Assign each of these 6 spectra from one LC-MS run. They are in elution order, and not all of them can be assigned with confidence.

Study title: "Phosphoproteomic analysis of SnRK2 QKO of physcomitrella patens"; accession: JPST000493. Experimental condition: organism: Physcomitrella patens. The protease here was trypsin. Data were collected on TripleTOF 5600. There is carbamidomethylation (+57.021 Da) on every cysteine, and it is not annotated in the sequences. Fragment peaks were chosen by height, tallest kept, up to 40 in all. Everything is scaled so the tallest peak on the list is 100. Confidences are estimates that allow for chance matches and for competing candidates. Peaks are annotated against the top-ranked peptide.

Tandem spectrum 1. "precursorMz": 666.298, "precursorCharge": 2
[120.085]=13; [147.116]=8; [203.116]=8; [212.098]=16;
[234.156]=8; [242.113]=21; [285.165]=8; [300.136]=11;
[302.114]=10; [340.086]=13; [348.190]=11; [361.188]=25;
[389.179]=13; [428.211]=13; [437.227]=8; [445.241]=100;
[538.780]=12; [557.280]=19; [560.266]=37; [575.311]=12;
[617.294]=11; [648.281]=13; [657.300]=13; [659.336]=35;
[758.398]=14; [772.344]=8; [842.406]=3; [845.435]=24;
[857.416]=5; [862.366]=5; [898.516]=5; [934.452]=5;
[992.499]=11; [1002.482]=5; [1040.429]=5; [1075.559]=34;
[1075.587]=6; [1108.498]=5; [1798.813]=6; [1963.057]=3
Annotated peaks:
348.190,y3 +NSK
445.241,y4 +P
560.266,y5 +D
659.336,y6 +V
758.398,y7 +V
845.435,y8 +S
992.499,y9 +F
340.086,b3 +S(+79.97)AT
428.211,y4-NH3
1075.559,y10-H2O
242.113,b3-H3PO4
389.179,b4-H3PO4
657.300,p-H2O^2
Match: S(+79.97)ATFSVVDPNSK
Chance of being right: 70%
Could also be: SAT(+79.97)FSVVDPNSK 25%

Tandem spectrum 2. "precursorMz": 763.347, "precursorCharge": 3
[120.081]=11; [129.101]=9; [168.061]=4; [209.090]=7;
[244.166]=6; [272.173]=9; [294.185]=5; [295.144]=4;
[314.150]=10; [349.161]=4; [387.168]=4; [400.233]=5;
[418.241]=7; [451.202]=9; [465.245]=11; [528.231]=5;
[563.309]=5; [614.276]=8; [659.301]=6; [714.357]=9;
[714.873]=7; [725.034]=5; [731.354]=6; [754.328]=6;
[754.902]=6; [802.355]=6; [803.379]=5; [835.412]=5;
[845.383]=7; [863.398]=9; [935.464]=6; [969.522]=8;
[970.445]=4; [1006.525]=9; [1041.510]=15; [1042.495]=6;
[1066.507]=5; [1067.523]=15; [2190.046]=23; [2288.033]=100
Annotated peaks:
294.185,y2 +FK
465.245,y4 +NG
1006.525,y9
129.101,y1-H2O
314.150,b3-H3PO4
451.202,b4-H3PO4
863.398,b7-H3PO4
2288.033,p
120.081,Imm-F
Match: S(+79.97)FPHFQHPSHALLEDNGFK
Chance of being right: 85%

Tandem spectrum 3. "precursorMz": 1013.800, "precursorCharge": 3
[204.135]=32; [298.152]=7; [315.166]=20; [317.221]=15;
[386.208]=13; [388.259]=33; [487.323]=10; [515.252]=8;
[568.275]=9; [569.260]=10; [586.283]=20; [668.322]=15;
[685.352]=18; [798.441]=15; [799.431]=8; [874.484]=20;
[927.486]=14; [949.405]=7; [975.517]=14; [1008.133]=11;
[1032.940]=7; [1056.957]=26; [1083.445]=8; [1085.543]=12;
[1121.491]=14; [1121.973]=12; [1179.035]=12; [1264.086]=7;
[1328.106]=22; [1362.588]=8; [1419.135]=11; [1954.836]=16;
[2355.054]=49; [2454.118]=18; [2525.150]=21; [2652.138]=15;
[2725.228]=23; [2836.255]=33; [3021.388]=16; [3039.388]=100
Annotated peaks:
204.135,y2 +GK
317.221,y3 +I
388.259,y4 +A
487.323,y5 +V
874.484,y9
975.517,y10 +T
949.405,y17^2
1954.836,y18 +G
1056.957,y20^2 +GT
1121.491,y21^2 +E
2355.054,y22 +I
2454.118,y23 +V
2525.150,y24 +A
2725.228,y26 +AE
315.166,b3 +NSL
386.208,b4 +A
515.252,b5 +E
586.283,b6 +A
685.352,b7 +V
798.441,b8 +I
927.486,b9 +E
1085.543,b11 +GT
1032.940,b19^2
1083.445,b20^2 +T
2652.138,b25
2836.255,b27 +AI
568.275,b6-H2O
569.260,b6-NH3
668.322,b7-NH3
1008.133,p-NH3^3
3039.388,p
Match: NSLAEAVIEGTGDHACEYM(+15.99)TGGCIVAIGK
Chance of being right: 99%

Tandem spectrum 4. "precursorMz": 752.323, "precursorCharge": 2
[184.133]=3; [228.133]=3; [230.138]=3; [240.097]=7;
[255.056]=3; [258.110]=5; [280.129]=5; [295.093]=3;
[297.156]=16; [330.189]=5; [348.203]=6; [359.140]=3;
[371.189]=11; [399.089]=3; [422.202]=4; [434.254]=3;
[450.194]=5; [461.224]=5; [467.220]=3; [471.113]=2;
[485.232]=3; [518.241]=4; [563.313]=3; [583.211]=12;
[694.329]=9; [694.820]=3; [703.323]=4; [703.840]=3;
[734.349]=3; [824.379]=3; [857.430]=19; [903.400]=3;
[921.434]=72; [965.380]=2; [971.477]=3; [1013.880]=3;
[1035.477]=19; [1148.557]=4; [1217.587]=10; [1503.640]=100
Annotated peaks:
824.379,y7
921.434,y8 +P
461.224,y8^2
1035.477,y9 +N
518.241,y9^2
1148.557,y10 +L
583.211,b5
857.430,y8-CH4SO
971.477,y9-CH4SO
1217.587,y11-H3PO4
258.110,b3-H3PO4
371.189,b4-H3PO4
485.232,b5-H3PO4
1503.640,p
228.133,LN internal
359.140,PNM(+15.99) internal
Match: TSS(+79.97)LNPNM(+15.99)ESSLK
Chance of being right: 60%
Could also be: TS(+79.97)SLNPNM(+15.99)ESSLK 20%; T(+79.97)SSLNPNM(+15.99)ESSLK 15%

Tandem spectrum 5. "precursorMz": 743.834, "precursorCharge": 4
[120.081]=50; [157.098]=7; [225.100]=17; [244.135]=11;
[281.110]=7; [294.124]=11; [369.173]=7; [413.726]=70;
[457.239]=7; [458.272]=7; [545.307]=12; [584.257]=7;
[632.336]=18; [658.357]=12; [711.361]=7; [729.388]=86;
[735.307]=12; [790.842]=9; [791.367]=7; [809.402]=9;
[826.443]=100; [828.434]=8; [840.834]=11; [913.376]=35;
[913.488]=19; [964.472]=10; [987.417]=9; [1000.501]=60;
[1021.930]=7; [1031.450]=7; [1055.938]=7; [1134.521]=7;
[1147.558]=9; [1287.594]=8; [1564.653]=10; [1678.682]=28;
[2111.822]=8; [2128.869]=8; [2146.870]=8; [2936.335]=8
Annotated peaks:
458.272,y4
545.307,y5 +S
632.336,y6 +S
729.388,y7 +P
826.443,y8 +P
413.726,y8^2
913.488,y9 +S
457.239,y9^2
1000.501,y10 +S
1147.558,y11 +F
225.100,b2 +SH
1564.653,b16
1678.682,b17 +N
913.376,b18^2 +F
2146.870,b21 +FSS
809.402,y8-NH3
294.124,b3-H3PO4
1134.521,b13-H3PO4
790.842,b17-H3PO4^2
1021.930,b20-NH3^2
2128.869,b21-H2O
120.081,Imm-F
Match: SHS(+79.97)FGGGGSAGLHAFNNFFSSPPSSPVSR
Chance of being right: 60%
Could also be: SHSFGGGGS(+79.97)AGLHAFNNFFSSPPSSPVSR 30%

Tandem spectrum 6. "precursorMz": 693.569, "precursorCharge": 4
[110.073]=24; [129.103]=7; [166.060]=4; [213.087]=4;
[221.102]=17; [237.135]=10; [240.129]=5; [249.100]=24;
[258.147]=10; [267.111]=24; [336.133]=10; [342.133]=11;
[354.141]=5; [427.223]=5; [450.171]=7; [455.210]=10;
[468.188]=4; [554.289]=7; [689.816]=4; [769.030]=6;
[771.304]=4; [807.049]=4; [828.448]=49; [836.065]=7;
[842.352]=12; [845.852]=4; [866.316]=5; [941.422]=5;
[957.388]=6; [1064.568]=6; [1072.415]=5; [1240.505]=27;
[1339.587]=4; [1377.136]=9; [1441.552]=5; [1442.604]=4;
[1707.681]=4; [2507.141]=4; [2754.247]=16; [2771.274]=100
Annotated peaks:
828.448,y7
1064.568,y9 +VH
267.111,b2 +EH
354.141,b3 +S
468.188,b4 +N
866.316,b8
1707.681,b16
129.103,y1-H2O
258.147,y2-NH3
249.100,b2-H2O
336.133,b3-H2O
450.171,b4-H2O
110.073,Imm-H
Match: EHSNPADDAPREDASDVHPDELVQK
Chance of being right: 90%